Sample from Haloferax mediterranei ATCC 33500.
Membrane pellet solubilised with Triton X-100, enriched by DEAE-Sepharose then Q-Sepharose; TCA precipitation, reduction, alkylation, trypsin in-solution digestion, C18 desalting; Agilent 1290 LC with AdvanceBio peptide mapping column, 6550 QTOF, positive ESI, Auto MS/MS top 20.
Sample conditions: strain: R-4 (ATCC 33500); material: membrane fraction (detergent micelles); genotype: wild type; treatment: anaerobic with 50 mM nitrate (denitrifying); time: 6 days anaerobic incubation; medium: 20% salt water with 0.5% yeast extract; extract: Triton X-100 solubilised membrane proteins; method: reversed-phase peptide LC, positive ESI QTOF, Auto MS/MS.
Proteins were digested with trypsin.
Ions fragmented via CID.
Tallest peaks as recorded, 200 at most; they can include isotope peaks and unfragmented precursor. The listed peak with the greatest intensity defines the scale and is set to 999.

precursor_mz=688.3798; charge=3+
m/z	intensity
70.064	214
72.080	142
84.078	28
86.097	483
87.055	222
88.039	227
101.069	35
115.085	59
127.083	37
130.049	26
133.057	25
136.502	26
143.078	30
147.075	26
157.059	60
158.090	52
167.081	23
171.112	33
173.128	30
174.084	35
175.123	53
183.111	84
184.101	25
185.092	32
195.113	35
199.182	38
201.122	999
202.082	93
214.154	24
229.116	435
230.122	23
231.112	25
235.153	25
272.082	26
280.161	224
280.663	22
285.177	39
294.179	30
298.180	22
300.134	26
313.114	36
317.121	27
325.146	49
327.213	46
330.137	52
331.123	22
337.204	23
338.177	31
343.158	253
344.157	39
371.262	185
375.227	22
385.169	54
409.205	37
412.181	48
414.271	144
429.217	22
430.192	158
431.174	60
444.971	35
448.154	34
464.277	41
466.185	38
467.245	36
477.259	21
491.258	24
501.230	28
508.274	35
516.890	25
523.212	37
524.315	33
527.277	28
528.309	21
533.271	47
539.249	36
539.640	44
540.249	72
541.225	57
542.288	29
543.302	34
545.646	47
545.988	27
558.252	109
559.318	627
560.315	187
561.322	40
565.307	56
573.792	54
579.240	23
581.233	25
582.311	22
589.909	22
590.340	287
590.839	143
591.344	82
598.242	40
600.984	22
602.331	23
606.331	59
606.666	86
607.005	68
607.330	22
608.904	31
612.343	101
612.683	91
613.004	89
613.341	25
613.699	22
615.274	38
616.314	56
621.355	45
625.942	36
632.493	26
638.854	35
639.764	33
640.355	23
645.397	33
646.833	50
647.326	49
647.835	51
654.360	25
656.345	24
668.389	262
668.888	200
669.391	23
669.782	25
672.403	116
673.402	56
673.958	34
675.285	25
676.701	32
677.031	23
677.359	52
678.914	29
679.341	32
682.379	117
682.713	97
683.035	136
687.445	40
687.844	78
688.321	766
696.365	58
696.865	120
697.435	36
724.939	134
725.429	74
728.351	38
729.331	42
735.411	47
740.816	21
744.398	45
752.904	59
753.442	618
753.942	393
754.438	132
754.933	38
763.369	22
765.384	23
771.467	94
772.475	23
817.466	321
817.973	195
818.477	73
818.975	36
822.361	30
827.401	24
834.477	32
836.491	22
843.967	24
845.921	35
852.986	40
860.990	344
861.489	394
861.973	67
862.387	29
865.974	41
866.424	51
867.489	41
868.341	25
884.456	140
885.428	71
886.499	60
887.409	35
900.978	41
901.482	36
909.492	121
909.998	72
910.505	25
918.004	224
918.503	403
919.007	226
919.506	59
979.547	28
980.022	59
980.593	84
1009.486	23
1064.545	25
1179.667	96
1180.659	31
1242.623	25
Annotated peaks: a2 201.122, y5 559.318, y14++ 753.442, Imm-L/I 86.097, b2 229.116, y17++ isotope 918.503, y16++ isotope 861.489, y14++ isotope 753.942, y16++ 860.990, y15++ 817.466, y11++ 590.340, y12++ 668.389, b3 343.158, a1 88.039, y17++ 2nd isotope 919.007, y17++ 918.004, y5++ 280.161, Imm-N 87.055, Imm-P 70.064, y12++ isotope 668.888, y15++ isotope 817.973, b4 430.192, y11++ isotope 590.839, Imm-V 72.080, b8 884.456, y13++ 724.939, y14++ 2nd isotope 754.438, y17-NH3++ 909.492, prec-H2O+++ 682.379, y6 672.403, b5 558.252, y17+++ 612.343, prec-H2O+++ isotope 682.713, y11 1179.667, y7 771.467, int. NS 202.082, y17+++ isotope 612.683, y11++ 2nd isotope 591.344, y15++ 2nd isotope 818.477, b5-H2O 540.249, y17-NH3++ isotope 909.998, y8 886.499, b14++ 752.904, y17++ 3rd isotope 919.506, b13++ 696.365, b5-NH3 541.225, y6 isotope 673.402, int. NSQ 330.137, y1-NH3 158.090, b12++ 646.833, b3-H2O 325.146, b4-H2O 412.181, int. GLR 327.213, b14-NH3++ 744.398, int. PPVDVL 621.355, b6-NH3 598.242, b6 615.274, y14++ 3rd isotope 754.933, b7 728.351, int. PPVD 409.205, y15++ 3rd isotope 818.975, int. PP 195.113, int. PPVDV 508.274, Imm-Q 101.069, int. GL 171.112, int. PS 185.092, int. PPV 294.179, y5-NH3 542.288, y17-NH3++ 2nd isotope 910.505, b9++ 491.258, y7 isotope 772.475, y12++ 2nd isotope 669.391, b2 isotope 230.122, int. PS-H2O 167.081, y3 375.227, y5++ isotope 280.663
Match: DLNSQGLRPPVDVLPSLSR
Match confidence: 99%
Other candidates: -
Calculated monoisotopic mass: 2062.1171 Da
Error: +0.2 ppm
Matched intensity: 65%
Cleavages seen: 13 of 18
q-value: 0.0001
From protein: A-type ATP synthase subunit B (atpB, I3R1D2)
Taxon: Haloferax mediterranei
Measured neutral mass: 2062.118 Da